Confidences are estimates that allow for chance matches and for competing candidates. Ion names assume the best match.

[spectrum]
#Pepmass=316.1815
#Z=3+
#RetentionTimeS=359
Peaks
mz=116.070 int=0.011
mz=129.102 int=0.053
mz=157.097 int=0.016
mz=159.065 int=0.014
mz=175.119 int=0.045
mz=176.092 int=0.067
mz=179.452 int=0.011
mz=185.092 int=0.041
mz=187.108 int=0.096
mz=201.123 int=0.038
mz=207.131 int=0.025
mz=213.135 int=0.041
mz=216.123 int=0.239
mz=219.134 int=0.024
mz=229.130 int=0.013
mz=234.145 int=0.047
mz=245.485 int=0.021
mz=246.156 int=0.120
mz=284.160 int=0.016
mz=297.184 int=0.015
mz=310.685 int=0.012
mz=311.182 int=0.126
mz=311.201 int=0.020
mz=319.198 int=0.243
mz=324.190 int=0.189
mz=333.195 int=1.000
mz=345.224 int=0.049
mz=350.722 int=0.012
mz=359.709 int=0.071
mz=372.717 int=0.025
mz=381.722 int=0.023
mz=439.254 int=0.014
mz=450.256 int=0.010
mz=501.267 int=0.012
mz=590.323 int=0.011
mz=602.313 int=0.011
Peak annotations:
175.12: y1 +R
246.16: y2 +A
345.22: y3 +V
590.32: y6 +GST
359.71: y7(2+) +K
501.27: b5
602.31: b6 +T
229.13: y2-NH3
201.12: a2
Assignment: DLKGSTVAR
Estimated confidence: 90%
Precursor error: -1.8 ppm
Backbone bonds with an ion: 6 of 8
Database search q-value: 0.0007
Residues the ladder does not order: D1-L2, G4-S5

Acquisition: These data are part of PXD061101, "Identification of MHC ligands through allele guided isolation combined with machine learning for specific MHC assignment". Sampled organism(s): Homo sapiens. Experimental condition: strain: LP-1; material: cell line MHC class I immunopeptides; extract: 50% acetonitrile C18 elution. The peptides under study were measured in the absence of a protease digestion step. The instrument was Q Exactive, and the fragmentation method was HCD.